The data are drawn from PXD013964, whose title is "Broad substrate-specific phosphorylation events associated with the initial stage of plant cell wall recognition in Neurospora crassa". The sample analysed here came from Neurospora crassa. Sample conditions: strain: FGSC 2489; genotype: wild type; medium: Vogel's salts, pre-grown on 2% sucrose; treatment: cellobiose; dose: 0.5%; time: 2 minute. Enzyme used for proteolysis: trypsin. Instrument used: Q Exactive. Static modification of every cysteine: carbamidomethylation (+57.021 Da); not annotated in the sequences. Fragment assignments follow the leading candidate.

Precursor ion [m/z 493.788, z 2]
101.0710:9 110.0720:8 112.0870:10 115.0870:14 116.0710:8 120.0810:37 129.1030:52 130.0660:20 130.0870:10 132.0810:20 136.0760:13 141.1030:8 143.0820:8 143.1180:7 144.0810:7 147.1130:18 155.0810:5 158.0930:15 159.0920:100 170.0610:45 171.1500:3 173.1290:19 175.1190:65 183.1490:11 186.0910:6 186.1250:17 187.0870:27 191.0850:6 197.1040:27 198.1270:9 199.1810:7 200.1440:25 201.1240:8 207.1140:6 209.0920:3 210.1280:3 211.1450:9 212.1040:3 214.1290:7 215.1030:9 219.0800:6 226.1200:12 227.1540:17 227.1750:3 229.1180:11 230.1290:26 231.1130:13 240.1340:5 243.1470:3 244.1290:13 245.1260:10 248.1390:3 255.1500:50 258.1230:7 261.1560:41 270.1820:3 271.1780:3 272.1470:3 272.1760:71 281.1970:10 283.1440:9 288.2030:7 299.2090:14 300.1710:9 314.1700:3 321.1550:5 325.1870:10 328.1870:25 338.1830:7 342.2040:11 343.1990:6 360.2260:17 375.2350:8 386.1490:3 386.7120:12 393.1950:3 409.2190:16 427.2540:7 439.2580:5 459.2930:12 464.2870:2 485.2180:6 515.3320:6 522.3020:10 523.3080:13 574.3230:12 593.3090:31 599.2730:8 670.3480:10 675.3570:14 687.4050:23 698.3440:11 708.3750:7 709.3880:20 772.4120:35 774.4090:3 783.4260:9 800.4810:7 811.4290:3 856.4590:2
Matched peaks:
- 159.0920: Imm-W
- 272.1760: a2
- 129.1030: y1-H2O
- 261.1560: y2
- 328.1870: internal LDV
- 687.4050: y6
- 147.1130: y1
- 360.2260: y3
- 244.1290: y2-NH3
- 574.3230: y5
- 459.2930: y4
- 342.2040: internal ILD
- 130.0870: y1-NH3
- 300.1710: b2
- 427.2540: internal LDVV
- 800.4810: y7
- 343.1990: y3-NH3
- 243.1470: y2-H2O
- 314.1700: internal DVV
Best match: WILDVVNK
Confidence: 99%
Mods: none
Elemental formula: C47H75N11O12
Calculated mass: 985.5597 Da
Explained intensity: 31%
Taxon: Neurospora crassa
Residues whose order the peaks leave open: none